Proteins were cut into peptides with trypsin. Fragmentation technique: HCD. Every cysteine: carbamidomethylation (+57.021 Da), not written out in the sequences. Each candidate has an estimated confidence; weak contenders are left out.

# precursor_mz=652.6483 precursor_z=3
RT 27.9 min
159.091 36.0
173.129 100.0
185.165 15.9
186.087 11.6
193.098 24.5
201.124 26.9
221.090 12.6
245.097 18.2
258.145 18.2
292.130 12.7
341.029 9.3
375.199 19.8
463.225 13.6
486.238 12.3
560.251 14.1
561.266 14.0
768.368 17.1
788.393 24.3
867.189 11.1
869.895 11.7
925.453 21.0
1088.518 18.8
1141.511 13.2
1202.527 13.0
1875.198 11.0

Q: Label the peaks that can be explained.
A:
375.20 → y3
561.27 → y5
788.39 → y7
925.45 → y8
463.23 → y8^2
1088.52 → y9
768.37 → y13^2
201.12 → b2
258.15 → b3
869.90 → y15-NH3^2
173.13 → a2
292.13 → internal GYA

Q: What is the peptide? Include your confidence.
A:
1. SLGYAYVNYHNLADAER, probability 99%

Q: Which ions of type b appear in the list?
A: b2 and b3.